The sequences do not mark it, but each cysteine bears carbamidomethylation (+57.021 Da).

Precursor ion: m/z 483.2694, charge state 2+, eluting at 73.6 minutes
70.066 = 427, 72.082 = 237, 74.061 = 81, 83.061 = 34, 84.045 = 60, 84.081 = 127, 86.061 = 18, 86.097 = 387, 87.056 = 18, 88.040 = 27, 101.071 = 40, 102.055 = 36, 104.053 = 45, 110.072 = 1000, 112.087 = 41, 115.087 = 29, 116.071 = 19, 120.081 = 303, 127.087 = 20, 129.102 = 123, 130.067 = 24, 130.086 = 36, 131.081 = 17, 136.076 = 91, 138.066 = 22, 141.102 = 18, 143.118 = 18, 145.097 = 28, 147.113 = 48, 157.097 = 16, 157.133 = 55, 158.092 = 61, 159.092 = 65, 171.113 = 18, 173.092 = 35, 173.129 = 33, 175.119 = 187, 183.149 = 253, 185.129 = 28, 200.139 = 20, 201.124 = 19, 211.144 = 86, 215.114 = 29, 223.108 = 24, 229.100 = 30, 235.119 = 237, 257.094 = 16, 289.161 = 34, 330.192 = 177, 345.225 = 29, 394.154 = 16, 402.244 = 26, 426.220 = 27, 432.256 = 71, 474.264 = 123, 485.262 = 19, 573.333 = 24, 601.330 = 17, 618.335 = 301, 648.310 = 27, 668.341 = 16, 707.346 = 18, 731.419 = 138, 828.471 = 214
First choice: HPIWSLGR (confident, 99%)
Mods: none
Monoisotopic mass: 964.5243 Da
Matched intensity: 67%
Bonds covered: 6 of 7
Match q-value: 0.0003
Precursor neutral mass: 964.524 Da
Labelled peaks:
- 110.072: immonium H
- 70.066: immonium P
- 86.097: immonium L/I
- 618.335: y5
- 183.149: internal PI-28
- 235.119: b2
- 828.471: y7
- 175.119: y1
- 330.192: b3-18
- 731.419: y6
- 474.264: prec-18(2+)
- 211.144: internal PI
- 432.256: y4
- 159.092: immonium W
- 158.092: y1-17
- 112.087: immonium R-17
- 173.129: internal SL-28
- 345.225: y3
- 215.114: y2-17
- 201.124: internal SL
- 171.113: internal LG
- 143.118: internal LG-28

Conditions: organism=Glycine max. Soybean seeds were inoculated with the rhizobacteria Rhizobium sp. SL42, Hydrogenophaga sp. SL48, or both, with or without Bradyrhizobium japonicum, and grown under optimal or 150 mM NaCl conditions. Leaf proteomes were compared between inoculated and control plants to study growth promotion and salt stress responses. Sample details: material: leaf; setting: growth chamber, vermiculite; time: 28 days after planting. Peptides were produced with trypsin as the protease. The measurements were made on Q Exactive HF.